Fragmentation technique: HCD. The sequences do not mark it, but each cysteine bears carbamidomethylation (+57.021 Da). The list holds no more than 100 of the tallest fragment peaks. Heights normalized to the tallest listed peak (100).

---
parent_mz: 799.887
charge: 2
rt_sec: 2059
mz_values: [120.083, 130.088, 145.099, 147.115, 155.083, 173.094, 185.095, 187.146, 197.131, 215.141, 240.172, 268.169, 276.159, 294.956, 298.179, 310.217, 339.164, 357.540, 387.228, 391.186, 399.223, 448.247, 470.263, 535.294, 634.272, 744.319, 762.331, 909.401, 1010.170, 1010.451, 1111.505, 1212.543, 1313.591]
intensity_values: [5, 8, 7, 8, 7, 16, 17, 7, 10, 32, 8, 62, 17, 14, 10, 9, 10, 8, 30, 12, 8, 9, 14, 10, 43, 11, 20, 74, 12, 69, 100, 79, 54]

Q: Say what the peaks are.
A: 120.083 is imm. F, 130.088 is y1-NH3, 145.099 is a2, 147.115 is y1, 155.083 is b2-H2O, 173.094 is b2, 187.146 is internal TL-CO, 197.131 is internal TL-H2O, 215.141 is internal TL, 268.169 is b3-H2O, 276.159 is y2, 387.228 is b4, 391.186 is y3, 470.263 is b5-H2O, 634.272 is y5, 744.319 is y6-H2O, 762.331 is y6, 909.401 is y7, 1010.451 is y8, 1111.505 is y9, 1212.543 is y10, 1313.591 is y11

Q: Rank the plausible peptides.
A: ATLTTTTFQNEDEK
Chance of being right: 0.99

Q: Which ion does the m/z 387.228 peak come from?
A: The peak at m/z 387.228 is assigned to b4, which represents the first 4 residues (ATLT), charge 1+.